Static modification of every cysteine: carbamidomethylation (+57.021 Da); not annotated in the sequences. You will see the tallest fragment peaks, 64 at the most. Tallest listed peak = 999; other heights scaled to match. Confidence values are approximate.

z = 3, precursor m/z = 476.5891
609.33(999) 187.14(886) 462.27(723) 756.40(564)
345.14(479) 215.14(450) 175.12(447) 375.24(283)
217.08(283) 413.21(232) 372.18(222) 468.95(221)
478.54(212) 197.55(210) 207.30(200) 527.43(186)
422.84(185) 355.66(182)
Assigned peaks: y1 (175.12), y3 (375.24), y4 (462.27), y5 (609.33), y6 (756.40), b2 (215.14), b4-H2O (413.21), a2 (187.14), SE internal (217.08), SEQ internal (345.14)
Possible identities:
#1 TISEQLFFSTVR (prob. 99%)
Mods: none
Calculated mass: 1426.7456 Da
Explained intensity: 77%
Bond coverage: 6 of 11
Residues whose order the peaks leave open: T1-I2, S3-L6, T10-V11

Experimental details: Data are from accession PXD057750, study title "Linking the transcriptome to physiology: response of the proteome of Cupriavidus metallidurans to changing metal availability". Sample species: Cupriavidus metallidurans CH34. Conditions of this sample: medium: Tris-buffered mineral salt medium with sodium gluconate. For digestion, trypsin was used. Data were collected with HCD fragmentation on Orbitrap Exploris 480.